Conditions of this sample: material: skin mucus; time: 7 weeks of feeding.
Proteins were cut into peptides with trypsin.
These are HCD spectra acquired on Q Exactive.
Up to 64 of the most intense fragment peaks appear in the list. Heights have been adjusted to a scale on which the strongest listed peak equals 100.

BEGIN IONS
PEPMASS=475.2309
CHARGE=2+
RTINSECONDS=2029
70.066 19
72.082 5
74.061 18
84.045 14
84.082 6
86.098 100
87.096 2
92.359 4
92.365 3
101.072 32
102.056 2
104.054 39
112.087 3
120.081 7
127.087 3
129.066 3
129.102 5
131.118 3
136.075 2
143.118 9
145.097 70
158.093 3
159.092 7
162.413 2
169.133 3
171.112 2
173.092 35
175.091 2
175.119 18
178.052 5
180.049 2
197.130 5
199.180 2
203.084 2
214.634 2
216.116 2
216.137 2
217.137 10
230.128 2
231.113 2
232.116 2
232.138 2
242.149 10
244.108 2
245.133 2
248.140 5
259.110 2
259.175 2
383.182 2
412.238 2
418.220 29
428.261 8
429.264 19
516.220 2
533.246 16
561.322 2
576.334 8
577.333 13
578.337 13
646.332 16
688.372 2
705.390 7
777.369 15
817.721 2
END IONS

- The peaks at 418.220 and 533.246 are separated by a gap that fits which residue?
  The peaks are 115.026 apart, matching aspartate (D) with residue mass 115.027.

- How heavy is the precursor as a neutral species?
  The neutral mass is 948.447 Da, from (m/z − 1.00728) × 2.

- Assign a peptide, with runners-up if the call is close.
  1) TAMLDGWR - 98%

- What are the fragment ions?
  immonium L/I 86.098 | a2 145.097 | immonium M 104.054 | b2 173.092 | y3 418.220 | y1 175.119 | a1 74.061 | y4 533.246 | y5 646.332 | y6 777.369 | int(ML-CO) 217.137 | immonium W 159.092 | y1-NH3 158.093 | immonium R-NH3 112.087 | int(ML) 245.133 | int(AM-CO) 175.091 | int(AM) 203.084 | y4-NH3 516.220 | int(GW) 244.108